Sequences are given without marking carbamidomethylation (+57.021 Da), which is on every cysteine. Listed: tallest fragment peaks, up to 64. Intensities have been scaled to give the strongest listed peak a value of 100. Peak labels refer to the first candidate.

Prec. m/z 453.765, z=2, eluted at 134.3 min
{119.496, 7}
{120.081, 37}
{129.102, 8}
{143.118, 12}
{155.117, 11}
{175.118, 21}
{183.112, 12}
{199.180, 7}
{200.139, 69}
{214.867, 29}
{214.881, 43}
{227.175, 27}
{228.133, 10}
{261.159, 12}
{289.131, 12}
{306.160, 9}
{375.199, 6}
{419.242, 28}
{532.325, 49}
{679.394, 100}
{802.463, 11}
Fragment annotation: 120.081 imm(F), 175.118 y1+, 199.180 int(LL-CO), 200.139 a2+, 227.175 int(LL), 228.133 b2+, 261.159 int(LF), 289.131 y2-NH3+, 306.160 y2+, 375.199 b3+, 419.242 y3+, 532.325 y4+, 679.394 y5+
Candidates, best first:
1. NLFLLMR (99%)
Molecular formula: C42H71N11O9S | Theoretical neutral mass: 905.5157 Da | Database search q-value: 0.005 | Measured neutral mass: 905.515 Da | Stretches of unproven order: N1-L2

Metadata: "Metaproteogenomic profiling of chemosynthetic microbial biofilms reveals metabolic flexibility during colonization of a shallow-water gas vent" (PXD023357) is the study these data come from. Sample details: organism: microbial mat metagenome (Epsilon- and Gammaproteobacteria); material: filamentous microbial biofilm; setting: shallow-water marine gas vent, about 3 m depth; extract: total protein, Laemmli buffer and urea, in-gel trypsin digest; method: label-free nanoLC-MS/MS, C18, Q Exactive HF, data-dependent acquisition. Proteins were cut into peptides with trypsin.